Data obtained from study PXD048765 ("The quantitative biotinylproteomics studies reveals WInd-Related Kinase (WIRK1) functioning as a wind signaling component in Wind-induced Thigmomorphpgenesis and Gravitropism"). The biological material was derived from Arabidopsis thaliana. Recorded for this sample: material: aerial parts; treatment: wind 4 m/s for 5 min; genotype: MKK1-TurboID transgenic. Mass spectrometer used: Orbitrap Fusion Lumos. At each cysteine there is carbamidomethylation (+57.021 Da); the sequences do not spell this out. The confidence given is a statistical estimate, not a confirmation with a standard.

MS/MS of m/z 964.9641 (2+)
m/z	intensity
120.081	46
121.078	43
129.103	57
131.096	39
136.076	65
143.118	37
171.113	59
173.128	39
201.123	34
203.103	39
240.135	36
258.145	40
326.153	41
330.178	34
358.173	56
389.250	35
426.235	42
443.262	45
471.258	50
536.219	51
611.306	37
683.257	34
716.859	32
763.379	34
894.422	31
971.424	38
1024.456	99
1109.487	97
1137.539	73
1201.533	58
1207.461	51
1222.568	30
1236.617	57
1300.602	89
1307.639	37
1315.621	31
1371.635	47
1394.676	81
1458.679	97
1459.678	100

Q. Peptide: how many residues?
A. Peptide length = 17 residues.

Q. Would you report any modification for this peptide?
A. Yes, specifically oxidation on M11.

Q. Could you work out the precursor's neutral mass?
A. Multiplying (m/z − 1.00728) by 2 gives a neutral mass of 1927.914 Da.

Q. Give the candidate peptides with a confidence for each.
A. IGSNVSAYINM[Oxidation]VCDTLR, confident

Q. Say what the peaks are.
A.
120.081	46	none
121.078	43	none
129.103	57	none
131.096	39	none
136.076	65	Imm-Y
143.118	37	a2
171.113	59	b2
173.128	39	none
201.123	34	none
203.103	39	none
240.135	36	b3-H2O
258.145	40	b3
326.153	41	none
330.178	34	none
358.173	56	int GSNV
389.250	35	y3
426.235	42	none
443.262	45	a5
471.258	50	b5
536.219	51	none
611.306	37	none
683.257	34	none
716.859	32	none
763.379	34	y6
894.422	31	none
971.424	38	none
1024.456	99	y8
1109.487	97	none
1137.539	73	y9
1201.533	58	none
1207.461	51	none
1222.568	30	none
1236.617	57	y10-CH4SO
1300.602	89	y10
1307.639	37	y11-CH4SO
1315.621	31	none
1371.635	47	y11
1394.676	81	y12-CH4SO
1458.679	97	y12
1459.678	100	y12 M+1

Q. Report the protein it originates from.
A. Phragmoplastin DRP1C (DRP1C, Q8LF21), residues 526 to 542.

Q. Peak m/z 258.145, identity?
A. m/z 258.145 is assigned as b3, that is, the first 3 residues (IGS), charge 1+.